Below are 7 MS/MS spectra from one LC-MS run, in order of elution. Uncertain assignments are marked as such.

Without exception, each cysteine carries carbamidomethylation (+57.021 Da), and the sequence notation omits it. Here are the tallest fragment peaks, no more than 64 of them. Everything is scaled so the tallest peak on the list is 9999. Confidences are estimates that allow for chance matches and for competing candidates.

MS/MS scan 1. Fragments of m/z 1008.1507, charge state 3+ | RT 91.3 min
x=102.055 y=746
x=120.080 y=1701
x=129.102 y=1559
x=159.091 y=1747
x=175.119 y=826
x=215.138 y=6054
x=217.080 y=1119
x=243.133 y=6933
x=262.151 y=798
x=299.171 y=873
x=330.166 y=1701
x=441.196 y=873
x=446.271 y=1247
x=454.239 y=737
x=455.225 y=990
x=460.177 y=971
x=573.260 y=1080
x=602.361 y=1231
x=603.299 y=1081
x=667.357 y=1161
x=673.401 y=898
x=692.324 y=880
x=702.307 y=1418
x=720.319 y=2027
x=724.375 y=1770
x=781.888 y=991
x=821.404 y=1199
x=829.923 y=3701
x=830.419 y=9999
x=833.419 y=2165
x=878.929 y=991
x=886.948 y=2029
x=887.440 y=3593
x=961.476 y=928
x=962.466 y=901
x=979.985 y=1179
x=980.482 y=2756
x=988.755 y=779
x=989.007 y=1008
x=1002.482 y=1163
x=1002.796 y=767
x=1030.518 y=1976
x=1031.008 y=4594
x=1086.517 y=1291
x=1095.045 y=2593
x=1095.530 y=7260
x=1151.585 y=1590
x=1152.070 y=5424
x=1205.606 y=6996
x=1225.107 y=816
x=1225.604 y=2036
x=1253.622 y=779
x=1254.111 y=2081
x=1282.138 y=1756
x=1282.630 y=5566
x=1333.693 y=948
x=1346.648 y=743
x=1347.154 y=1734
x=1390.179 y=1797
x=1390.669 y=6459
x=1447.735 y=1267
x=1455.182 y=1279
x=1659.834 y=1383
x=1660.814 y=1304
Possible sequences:
#1 IESEGGFIETWNPN[+0.9840]NKPFQCAGVALSR (confidence 0.90)
#2 IESEGGFIETWNPNN[+0.9840]KPFQCAGVALSR (confidence 0.05)
Mods: deamidation on N14
Molecular formula: C133H200N36O43S
Monoisotopic mass: 3021.4291 Da
Matched intensity: 81%
Cleavages seen: 23 of 26
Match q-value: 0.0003
Neutral mass: 3021.430 Da
Annotation (top candidate): 830.419 is y15(2+), 1095.530 is b19(2+), 1205.606 is y11, 243.133 is b2, 1390.669 is y25(2+), 215.138 is a2, 1282.630 is y23(2+), 1152.070 is y20(2+), 1031.008 is y18(2+), 887.440 is y16(2+), 980.482 is y17(2+), 833.419 is b8, 1254.111 is y22(2+), 1225.604 is y21(2+), 720.319 is b7, 724.375 is y13(2+), 159.091 is immonium W, 1347.154 is y24(2+), 120.080 is immonium F, 330.166 is b3, 702.307 is b7-18, 1659.834 is y15, 1086.517 is b19-18(2+), 1455.182 is y26(2+), 1447.735 is y13, 446.271 is y4, 602.361 is y6, 821.404 is y15-18(2+), 1002.482 is p-17(3+), 667.357 is y12(2+), 217.080 is internal ES, 603.299 is y11(2+), 573.260 is b6, 878.929 is y16-17(2+), 781.888 is y14(2+), 455.225 is internal PN[+0.9840]NK, 1333.693 is y12, 961.476 is y9, 962.466 is b9, 673.401 is y7, 692.324 is a7, 441.196 is b4-18, 299.171 is internal AGVA, 175.119 is y1, 262.151 is y2, 102.055 is immonium E

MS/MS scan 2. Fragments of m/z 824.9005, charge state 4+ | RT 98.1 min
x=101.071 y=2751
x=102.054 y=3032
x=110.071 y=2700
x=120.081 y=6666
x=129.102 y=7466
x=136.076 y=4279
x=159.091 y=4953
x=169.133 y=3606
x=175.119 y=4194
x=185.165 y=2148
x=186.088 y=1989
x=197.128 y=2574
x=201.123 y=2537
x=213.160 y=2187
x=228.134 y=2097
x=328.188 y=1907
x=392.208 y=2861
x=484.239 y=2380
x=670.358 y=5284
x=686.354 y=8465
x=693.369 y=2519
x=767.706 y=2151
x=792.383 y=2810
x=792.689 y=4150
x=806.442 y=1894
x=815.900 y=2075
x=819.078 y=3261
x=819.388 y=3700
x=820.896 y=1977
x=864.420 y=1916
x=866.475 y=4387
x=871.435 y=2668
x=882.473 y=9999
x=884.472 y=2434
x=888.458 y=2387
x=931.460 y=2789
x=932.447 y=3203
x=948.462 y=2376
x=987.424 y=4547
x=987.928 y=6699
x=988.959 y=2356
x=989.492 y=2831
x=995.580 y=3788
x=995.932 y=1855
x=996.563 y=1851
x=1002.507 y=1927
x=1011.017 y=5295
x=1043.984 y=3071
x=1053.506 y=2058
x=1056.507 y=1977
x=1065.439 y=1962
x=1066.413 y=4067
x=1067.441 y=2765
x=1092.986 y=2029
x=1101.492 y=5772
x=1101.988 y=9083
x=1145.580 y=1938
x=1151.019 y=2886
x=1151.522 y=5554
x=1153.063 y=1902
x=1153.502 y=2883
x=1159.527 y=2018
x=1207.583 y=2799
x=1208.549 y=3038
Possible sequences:
#1 TPLM[+15.9949]QVPVLVDLN[+0.9840]GNHLWVNCEQHYSSK via the M+1 peak (confidence 0.40)
#2 TPLM[+15.9949]QVPVLVDLN[+0.9840]GN[+0.9840]HLWVNCEQHYSSK (confidence 0.15)
#3 TPLM[+15.9949]QVPVLVDLN[+0.9840]GNHLWVN[+0.9840]CEQHYSSK (confidence 0.15)
#4 TPLM[+15.9949]QVPVLVDLN[+0.9840]GNHLWVNCEQ[+0.9840]HYSSK (confidence 0.05)
Neutral mass: 3295.573 Da (M+1 peak)
Annotation (top candidate): 882.473 is b8, 1101.988 is y18(2+) iso1, 686.354 is b6, 129.102 is y1-18, 987.928 is y16(2+) iso1, 1101.492 is y18(2+), 1151.522 is y19(2+) iso1, 159.091 is immonium W, 987.424 is y16(2+), 136.076 is immonium Y, 1043.984 is y17(2+), 102.054 is immonium E, 1151.019 is y19(2+), 1207.583 is y20(2+), 101.071 is immonium Q, 110.071 is immonium H, 484.239 is y4, 1092.986 is y18-17(2+), 328.188 is internal LVD

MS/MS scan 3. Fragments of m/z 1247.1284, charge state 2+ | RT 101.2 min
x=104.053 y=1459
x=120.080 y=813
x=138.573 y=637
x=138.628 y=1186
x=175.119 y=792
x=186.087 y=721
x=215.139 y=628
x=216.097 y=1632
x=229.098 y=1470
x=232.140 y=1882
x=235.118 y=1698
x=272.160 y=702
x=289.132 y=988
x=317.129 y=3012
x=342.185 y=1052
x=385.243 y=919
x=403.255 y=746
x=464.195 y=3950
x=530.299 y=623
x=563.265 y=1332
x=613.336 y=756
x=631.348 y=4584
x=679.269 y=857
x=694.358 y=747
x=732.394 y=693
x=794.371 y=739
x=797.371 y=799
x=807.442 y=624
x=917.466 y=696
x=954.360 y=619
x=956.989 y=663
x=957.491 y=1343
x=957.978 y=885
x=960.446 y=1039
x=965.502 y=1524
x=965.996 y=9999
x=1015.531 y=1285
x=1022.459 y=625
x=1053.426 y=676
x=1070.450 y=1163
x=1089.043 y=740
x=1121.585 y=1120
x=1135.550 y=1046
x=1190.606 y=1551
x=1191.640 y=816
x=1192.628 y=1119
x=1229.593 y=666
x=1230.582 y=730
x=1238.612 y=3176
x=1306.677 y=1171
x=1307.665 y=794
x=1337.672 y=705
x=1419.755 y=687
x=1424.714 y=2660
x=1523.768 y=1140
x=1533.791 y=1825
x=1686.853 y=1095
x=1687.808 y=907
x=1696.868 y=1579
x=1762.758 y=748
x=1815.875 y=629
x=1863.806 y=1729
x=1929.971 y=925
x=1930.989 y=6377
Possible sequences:
#1 NAMFVPHYNLNANSIIYALN[+0.9840]GR (confidence 0.90)
Mods: deamidation on N20
Molecular formula: C112H169N31O32S
Monoisotopic mass: 2492.2271 Da
Matched intensity: 57%
Cleavages seen: 15 of 21
Neutral mass: 2492.242 Da
Annotation: 965.996 is y17(2+), 1930.989 is y17, 464.195 is b4, 1238.612 is p-17(2+), 317.129 is b3, 232.140 is y2, 1533.791 is y14, 235.118 is internal PH, 1696.868 is y15, 104.053 is immonium M, 957.491 is y17-17(2+), 563.265 is b5, 1015.531 is y18(2+), 1306.677 is y12, 1121.585 is y10, 1192.628 is y11, 960.446 is b8, 289.132 is a3, 120.080 is immonium F, 797.371 is b7, 175.119 is y1, 694.358 is y6, 1089.043 is y19(2+), 186.087 is b2, 917.466 is y16(2+), 1419.755 is y13, 956.989 is y17-18(2+), 807.442 is y7

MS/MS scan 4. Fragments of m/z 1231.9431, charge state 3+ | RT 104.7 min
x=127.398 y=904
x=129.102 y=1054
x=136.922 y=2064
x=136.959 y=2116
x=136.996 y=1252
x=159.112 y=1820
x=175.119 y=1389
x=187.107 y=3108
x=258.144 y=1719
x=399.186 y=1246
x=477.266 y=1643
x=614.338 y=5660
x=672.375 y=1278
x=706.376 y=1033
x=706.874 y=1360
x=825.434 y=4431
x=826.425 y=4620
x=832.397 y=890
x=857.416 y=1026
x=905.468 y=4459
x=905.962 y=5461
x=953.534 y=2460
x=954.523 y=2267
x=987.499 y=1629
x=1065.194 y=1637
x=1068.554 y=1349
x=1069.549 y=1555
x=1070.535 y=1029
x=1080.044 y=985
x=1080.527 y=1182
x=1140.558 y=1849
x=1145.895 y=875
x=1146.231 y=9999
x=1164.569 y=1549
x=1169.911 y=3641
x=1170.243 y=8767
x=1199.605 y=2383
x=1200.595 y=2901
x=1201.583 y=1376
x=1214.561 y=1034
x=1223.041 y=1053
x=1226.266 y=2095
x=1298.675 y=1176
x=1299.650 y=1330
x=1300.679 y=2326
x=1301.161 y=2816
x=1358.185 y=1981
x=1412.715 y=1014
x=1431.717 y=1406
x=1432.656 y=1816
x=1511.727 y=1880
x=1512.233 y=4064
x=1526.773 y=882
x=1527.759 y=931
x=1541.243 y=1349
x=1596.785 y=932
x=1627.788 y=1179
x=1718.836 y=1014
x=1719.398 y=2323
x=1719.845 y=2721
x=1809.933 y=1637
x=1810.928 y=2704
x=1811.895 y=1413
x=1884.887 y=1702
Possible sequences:
#1 SVAPFGLCFNSNKINAYPSVDLVMDKPN[+0.9840]GPVWR (confidence 0.50)
#2 SVAPFGLCFNSNKIN[+0.9840]AYPSVDLVMDKPNGPVWR (confidence 0.30)
#3 SVAPFGLCFNSN[+0.9840]KINAYPSVDLVMDKPNGPVWR (confidence 0.05)
Neutral mass: 3692.807 Da
Annotation (top candidate): 1146.231 is y30(3+), 1170.243 is y31(3+) iso1, 614.338 is y5, 905.962 is y16(2+), 826.425 is y7, 1512.233 is y26(2+) iso1, 1169.911 is y31(3+), 187.107 is b2, 1200.595 is y10, 1301.161 is y23(2+), 1810.928 is y16, 954.523 is y8, 1226.266 is p-17(3+), 1358.185 is y24(2+), 1511.727 is y26(2+), 159.112 is a2, 258.144 is b3, 987.499 is y17(2+), 1069.549 is y9, 1431.717 is y25(2+), 175.119 is y1, 706.874 is y12(2+), 1299.650 is y11, 672.375 is b7, 399.186 is internal PSVD, 1412.715 is y12, 1718.836 is y30(2+), 1080.044 is y19(2+), 1596.785 is y28(2+), 1527.759 is y13, 832.397 is b8

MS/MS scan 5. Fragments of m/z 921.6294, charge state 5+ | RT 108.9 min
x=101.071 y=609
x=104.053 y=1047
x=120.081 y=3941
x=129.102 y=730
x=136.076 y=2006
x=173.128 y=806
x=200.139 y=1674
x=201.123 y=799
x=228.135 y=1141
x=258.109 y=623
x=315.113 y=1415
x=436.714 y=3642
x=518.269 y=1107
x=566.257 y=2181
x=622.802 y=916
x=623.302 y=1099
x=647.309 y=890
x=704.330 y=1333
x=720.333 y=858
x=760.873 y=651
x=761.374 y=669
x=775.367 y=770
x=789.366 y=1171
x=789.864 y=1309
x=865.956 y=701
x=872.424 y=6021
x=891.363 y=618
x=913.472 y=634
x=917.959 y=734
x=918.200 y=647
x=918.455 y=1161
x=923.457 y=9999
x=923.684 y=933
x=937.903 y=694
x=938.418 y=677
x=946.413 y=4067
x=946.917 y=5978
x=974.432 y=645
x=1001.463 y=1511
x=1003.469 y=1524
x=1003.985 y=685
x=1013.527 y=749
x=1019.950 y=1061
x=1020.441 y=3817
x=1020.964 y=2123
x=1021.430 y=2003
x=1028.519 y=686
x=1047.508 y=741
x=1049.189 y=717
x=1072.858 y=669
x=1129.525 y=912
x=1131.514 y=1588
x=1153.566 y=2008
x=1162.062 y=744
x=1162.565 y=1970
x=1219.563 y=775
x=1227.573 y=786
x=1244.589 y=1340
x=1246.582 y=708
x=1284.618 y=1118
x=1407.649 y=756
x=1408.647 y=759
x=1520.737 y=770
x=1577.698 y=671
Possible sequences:
#1 RPSYTN[+0.9840]GPQEIYIQQGNGIFGMIFPGCPSTYQEPQESQQR (confidence 0.80)
Neutral mass: 4603.111 Da
Annotation: 872.424 is y7, 946.917 is y16(2+) iso1, 946.413 is y16(2+), 120.081 is immonium F, 436.714 is y7(2+), 566.257 is b10(2+), 136.076 is immonium Y, 1131.514 is b10, 1001.463 is y8, 315.113 is internal PGC, 1244.589 is b11, 704.330 is b12(2+), 789.864 is y13(2+) iso1, 789.366 is y13(2+), 518.269 is y4, 623.302 is b11(2+) iso1, 1019.950 is y17(2+), 104.053 is immonium M, 622.802 is b11(2+), 1129.525 is y9, 647.309 is y5, 720.333 is b6, 1227.573 is b11-17, 775.367 is y6, 1520.737 is b13, 1408.647 is b12 iso1, 1407.649 is b12, 937.903 is y16-17(2+), 1577.698 is y13, 761.374 is b13(2+) iso1, 760.873 is b13(2+), 258.109 is internal QE, 101.071 is immonium Q

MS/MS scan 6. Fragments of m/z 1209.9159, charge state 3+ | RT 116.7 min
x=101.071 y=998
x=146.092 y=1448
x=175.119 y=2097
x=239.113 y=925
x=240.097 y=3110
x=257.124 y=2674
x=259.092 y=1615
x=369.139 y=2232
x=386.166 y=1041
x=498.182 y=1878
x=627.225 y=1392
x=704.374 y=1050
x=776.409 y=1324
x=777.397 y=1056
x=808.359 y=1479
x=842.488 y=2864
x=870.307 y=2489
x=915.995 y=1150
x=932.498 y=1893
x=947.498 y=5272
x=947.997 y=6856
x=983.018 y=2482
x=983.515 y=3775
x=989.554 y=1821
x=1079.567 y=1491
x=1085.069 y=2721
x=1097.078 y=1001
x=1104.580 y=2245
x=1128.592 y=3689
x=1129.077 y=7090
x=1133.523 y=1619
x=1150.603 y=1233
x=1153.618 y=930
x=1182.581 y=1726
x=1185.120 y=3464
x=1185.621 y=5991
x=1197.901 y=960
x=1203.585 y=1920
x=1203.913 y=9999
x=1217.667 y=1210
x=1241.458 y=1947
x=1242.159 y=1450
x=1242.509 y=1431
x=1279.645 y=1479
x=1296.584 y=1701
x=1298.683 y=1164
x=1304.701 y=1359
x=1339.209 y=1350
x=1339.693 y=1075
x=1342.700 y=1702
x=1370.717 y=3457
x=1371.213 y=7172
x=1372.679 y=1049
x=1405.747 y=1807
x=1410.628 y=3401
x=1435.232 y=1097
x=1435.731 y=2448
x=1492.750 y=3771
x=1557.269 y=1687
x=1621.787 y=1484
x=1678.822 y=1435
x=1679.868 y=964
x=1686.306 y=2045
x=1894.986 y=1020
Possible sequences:
#1 QQEEEN[+0.9840]EGSNILSGFAPEFLKEAFGVNM[+15.9949]QIVR (confidence 0.65)
#2 QQEEENEGSN[+0.9840]ILSGFAPEFLKEAFGVNM[+15.9949]QIVR (confidence 0.20)
Neutral mass: 3626.726 Da
Annotation (top candidate): 1203.913 is p-18(3+), 1371.213 is y25(2+) iso1, 947.997 is y16(2+) iso1, 1185.621 is y21(2+) iso1, 947.498 is y16(2+), 983.515 is y17(2+) iso1, 1492.750 is y27(2+), 1185.120 is y21(2+), 1370.717 is y25(2+), 240.097 is b2-17, 1085.069 is y19(2+), 257.124 is b2, 870.307 is b7-18, 983.018 is y17(2+), 1435.731 is y26(2+) iso1, 369.139 is b3-17, 175.119 is y1, 1686.306 is y30(2+), 932.498 is y8, 498.182 is b4-17, 1557.269 is y28(2+), 259.092 is internal EE, 1079.567 is y9, 1621.787 is y29(2+), 1279.645 is y11, 627.225 is b5-17, 776.409 is y6, 1150.603 is y10, 1298.683 is y23(2+), 1435.232 is y26(2+), 704.374 is y12(2+), 386.166 is b3, 101.071 is a1, 239.113 is b2-18

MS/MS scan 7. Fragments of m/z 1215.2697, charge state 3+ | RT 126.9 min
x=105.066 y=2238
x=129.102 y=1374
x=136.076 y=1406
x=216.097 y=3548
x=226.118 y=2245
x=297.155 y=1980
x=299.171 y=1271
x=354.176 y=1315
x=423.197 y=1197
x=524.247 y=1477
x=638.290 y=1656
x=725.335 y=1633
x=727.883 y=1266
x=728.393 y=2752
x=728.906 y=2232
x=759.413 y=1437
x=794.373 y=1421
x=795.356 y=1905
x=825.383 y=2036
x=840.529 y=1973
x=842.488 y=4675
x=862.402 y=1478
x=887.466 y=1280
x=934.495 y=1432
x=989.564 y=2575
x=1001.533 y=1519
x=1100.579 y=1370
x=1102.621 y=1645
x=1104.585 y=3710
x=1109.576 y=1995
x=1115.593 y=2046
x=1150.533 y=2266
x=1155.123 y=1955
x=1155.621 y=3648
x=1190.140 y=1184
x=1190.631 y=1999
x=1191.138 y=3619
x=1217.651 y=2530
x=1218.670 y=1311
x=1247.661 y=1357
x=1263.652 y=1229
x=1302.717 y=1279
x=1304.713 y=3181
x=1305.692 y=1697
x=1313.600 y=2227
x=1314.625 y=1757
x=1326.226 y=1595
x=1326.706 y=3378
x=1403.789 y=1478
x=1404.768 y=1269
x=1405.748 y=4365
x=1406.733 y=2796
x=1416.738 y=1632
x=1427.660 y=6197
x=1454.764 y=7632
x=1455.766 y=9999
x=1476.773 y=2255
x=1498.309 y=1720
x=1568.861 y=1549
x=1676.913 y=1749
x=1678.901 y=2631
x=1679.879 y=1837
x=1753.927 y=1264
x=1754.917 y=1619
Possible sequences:
#1 QNIGQN[-17.0265]SSPDIYNPQAGSITTATSLDFPALWLLK (confidence 0.10)
#2 QN[-17.0265]IGQNSSPDIYNPQAGSITTATSLDFPALWLLK (confidence 0.10)
#3 Q[-17.0265]NIGQNSSPDIYNPQAGSITTATSLDFPALWLLK (confidence 0.05)
#4 QNIGQ[-17.0265]NSSPDIYNPQAGSITTATSLDFPALWLLK (confidence 0.05)
Neutral mass: 3642.787 Da
Annotation (top candidate): 728.906 is y13-18(2+), 1115.593 is y21(2+), 840.529 is y7, 1676.913 is y15, 638.290 is b6, 1102.621 is y9, 1416.738 is y26(2+), 1403.789 is y12, 524.247 is b5-17, 136.076 is immonium Y, 129.102 is y1-18

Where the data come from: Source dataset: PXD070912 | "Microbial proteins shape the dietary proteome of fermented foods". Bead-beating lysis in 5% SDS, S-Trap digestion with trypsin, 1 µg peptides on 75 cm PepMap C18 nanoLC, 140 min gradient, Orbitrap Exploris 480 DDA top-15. Experimental condition: material: tempeh; extract: SDS lysate, S-Trap tryptic peptides. enzyme=trypsin. Acquired on Orbitrap Exploris 480 with HCD.